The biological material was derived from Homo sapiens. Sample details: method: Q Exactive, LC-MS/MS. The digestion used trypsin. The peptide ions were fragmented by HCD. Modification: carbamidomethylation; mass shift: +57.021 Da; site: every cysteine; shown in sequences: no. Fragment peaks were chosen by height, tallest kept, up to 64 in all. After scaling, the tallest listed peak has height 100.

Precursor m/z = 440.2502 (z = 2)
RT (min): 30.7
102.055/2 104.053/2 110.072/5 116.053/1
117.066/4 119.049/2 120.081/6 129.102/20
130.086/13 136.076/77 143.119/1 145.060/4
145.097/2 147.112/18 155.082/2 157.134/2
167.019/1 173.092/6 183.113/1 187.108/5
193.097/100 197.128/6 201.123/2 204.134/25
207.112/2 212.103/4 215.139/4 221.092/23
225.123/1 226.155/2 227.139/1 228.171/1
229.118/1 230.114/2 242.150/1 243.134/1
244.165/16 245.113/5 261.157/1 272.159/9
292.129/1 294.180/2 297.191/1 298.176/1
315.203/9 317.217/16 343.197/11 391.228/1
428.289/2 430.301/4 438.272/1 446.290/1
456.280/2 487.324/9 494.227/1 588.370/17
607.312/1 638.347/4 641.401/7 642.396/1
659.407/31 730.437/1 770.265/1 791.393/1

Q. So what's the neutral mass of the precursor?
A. First m/z − 1.00728, then × 2: 878.486 Da.

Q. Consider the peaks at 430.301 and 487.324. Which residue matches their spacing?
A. For a gap of 57.023, the match is glycine (G), with residue mass 57.021.

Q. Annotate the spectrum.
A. 147.112: y1; 204.134: y2; 317.217: y3; 430.301: y4; 487.324: y5; 244.165: y5++; 588.370: y6; 659.407: y7; 221.092: b2; 292.129: b3; 129.102: y1-H2O; 130.086: y1-NH3; 187.108: y2-NH3; 641.401: y7-H2O; 193.097: a2; 145.097: AT-CO internal; 155.082: AT-H2O internal; 173.092: AT internal; 212.103: ATG-H2O internal; 230.114: ATG internal; 272.159: TGL internal; 343.197: ATGL internal; 136.076: Imm-Y

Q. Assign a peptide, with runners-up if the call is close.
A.
- GYATGLIGK, probability 99%

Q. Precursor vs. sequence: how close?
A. The m/z calculates to 440.2504, so the error is -0.4 ppm.

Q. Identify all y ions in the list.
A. y1, y2, y3, y4, y5, y6 and y7.

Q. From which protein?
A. Arylsulfatase L (ARSL, P51690), residues 137 to 145; it is shared, with other genes numbering 1.

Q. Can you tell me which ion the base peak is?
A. The annotation at m/z 193.097 is a2, which stands for the first 2 residues (GY), charge 1+, minus CO.